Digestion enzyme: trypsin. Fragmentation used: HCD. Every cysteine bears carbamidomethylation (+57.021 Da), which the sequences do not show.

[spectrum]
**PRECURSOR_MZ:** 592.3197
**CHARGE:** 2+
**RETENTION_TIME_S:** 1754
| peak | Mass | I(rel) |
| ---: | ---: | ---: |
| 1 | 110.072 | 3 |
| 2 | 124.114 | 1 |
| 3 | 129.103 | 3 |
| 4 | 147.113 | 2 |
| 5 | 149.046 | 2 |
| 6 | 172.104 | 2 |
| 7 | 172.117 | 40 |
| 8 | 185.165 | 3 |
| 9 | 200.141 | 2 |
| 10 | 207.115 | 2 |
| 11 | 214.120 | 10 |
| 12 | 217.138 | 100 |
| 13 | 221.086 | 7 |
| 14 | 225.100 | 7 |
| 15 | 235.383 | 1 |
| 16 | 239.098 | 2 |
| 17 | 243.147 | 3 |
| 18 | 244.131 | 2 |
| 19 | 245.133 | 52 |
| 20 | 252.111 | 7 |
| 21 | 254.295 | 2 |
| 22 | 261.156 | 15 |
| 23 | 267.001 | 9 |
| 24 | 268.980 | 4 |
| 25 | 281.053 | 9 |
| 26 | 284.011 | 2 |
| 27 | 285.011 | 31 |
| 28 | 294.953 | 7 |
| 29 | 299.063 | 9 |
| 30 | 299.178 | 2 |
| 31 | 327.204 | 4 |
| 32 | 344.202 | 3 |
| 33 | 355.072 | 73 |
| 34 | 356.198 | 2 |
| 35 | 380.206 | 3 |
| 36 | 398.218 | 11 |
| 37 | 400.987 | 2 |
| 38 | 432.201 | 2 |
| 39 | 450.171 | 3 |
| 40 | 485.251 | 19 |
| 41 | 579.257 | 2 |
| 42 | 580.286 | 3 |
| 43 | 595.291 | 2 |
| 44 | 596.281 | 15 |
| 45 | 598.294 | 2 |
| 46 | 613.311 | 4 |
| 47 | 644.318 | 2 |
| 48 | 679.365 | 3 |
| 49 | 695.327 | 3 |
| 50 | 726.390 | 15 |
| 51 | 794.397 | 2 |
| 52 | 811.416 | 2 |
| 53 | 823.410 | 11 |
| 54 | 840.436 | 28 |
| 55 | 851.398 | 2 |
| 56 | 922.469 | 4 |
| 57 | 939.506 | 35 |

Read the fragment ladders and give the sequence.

The uncharged mass of the precursor at m/z 592.3197 (2+) is 1182.625 Da.

With water plus a proton (19.018) as the starting point, the y ladder from the C-terminus reads:
y1 147.113: +128.095 = K
y2 261.156: +114.043 = N
y3 398.218: +137.062 = H
y4 485.251: +87.033 = S
y5 613.311: +128.060 = Q
y6 726.390: +113.079 = L/I
y7 840.436: +114.046 = N
y8 939.506: +99.070 = V
From the final y ion to the full peptide (MH+): 244.13 = possibly F + P, or L/I + M (order not shown)

b ions read from the N-terminal end; the starting point is a proton (1.007):
b2 245.133: +244.126 = possibly F + P, or L/I + M (order not shown)
b3 344.202: +99.069 = V

Together the steps give {244.126}VNLQSHNK, with each open stretch written as its mass. Mass does not tell L from I, so L stands for either.

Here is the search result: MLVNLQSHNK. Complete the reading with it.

- ML: calculated 244.125, observed 244.126
Peptide mass: 1182.618 Da (calculated).

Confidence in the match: 99%
Fragment assignments: 147.11 = y1+, 261.16 = y2+, 398.22 = y3+, 485.25 = y4+, 613.31 = y5+, 726.39 = y6+, 840.44 = y7+, 939.51 = y8+, 245.13 = b2+, 344.20 = b3+, 129.10 = y1-H2O+, 243.15 = y2-H2O+, 244.13 = y2-NH3+, 380.21 = y3-H2O+, 595.29 = y5-H2O+, 596.28 = y5-NH3+, 823.41 = y7-NH3+, 922.47 = y8-NH3+, 217.14 = a2+, 214.12 = internal-VN, 225.10 = internal-SH, 252.11 = internal-HN, 327.20 = internal-LVN, 356.20 = internal-NLQ, 110.07 = immonium H